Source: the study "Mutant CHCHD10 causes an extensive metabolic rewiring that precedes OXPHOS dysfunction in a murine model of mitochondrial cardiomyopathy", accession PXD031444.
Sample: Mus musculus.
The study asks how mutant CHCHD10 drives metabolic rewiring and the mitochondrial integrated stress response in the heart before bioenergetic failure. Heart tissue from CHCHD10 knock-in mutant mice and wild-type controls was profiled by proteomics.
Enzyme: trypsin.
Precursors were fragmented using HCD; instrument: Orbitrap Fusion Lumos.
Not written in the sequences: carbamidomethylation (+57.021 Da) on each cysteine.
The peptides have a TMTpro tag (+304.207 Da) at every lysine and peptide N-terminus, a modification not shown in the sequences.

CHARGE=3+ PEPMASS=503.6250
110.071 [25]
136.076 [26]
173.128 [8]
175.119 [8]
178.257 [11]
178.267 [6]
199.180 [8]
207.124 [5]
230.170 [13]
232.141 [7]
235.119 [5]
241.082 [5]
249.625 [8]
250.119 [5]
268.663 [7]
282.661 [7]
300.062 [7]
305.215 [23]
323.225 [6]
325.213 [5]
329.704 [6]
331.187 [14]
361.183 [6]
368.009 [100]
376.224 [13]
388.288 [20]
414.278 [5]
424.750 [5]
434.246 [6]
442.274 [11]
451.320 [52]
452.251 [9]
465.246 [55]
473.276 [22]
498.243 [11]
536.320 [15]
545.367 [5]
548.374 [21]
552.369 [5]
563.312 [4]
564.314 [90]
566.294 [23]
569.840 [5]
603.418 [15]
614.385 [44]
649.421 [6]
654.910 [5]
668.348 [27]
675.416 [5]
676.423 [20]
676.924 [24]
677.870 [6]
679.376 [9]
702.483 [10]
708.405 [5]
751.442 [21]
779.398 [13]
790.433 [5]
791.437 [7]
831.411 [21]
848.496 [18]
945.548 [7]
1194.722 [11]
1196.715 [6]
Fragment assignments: 110.071 [imm H], 136.076 [imm Y], 207.124 [int(PH-28)], 235.119 [int(PH)], 305.215 [whole tag], 376.224 [y3^2], 424.750 [y4^2], 451.320 [y1], 465.246 [b1], 473.276 [y5^2], 536.320 [a2], 564.314 [b2], 614.385 [y2], 751.442 [y3], 848.496 [y4], 945.548 [y5]
First choice: CVPPHYK (prob. 0.99)
Modified residues: only the fixed ones
Elemental formula: C57[13C]14H111N13[15N]4O16S
Calculated monoisotopic mass: 1507.8467 Da
Share of listed intensity explained: 44%
From protein: Mitochondrial import inner membrane translocase subunit Tim10 (Timm10, P62073)
Protein's organism: Mus musculus
Neutral mass: 1507.853 Da